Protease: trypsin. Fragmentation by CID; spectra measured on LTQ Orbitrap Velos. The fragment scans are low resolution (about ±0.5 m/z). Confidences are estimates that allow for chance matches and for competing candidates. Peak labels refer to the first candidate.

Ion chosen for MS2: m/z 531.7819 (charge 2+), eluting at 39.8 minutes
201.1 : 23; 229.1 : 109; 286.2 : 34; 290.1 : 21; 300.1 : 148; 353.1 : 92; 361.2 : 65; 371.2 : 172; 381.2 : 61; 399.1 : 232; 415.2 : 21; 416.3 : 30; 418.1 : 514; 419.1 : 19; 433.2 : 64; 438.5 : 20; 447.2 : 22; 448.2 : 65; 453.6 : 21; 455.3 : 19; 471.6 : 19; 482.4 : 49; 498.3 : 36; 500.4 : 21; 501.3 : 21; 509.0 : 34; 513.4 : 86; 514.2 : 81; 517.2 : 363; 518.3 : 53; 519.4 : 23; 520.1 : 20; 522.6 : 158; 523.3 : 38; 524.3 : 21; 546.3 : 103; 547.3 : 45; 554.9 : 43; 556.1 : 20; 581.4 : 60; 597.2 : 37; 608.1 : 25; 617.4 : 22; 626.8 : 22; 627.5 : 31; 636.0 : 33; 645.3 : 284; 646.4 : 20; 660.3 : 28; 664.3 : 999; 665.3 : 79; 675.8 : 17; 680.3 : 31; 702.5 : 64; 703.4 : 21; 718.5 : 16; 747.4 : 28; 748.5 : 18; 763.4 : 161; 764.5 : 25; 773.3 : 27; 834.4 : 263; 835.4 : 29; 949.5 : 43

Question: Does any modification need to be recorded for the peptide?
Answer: No, nothing to report.

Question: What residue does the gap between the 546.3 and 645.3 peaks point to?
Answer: A difference of 99.0 is observed; it matches valine (V), residue mass 99.1.

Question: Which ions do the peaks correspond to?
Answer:
290.1,y2
361.2,y3
418.1,y4
517.2,y5
664.3,y6
763.4,y7
834.4,y8
949.5,y9
229.1,b2
300.1,b3
399.1,b4
546.3,b5
645.3,b6
773.3,b8
381.2,b4-H2O
201.1,a2
371.2,a4
522.6,p-H2O 2+
419.1,y4 M+1
547.3,b5 M+1
665.3,y6 M+1
764.5,y7 M+1
835.4,y8 M+1

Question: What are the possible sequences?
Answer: IDAVFVGADR
Match probability: 99%

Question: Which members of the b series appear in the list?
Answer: b2, b3, b4, b5, b6 and b8.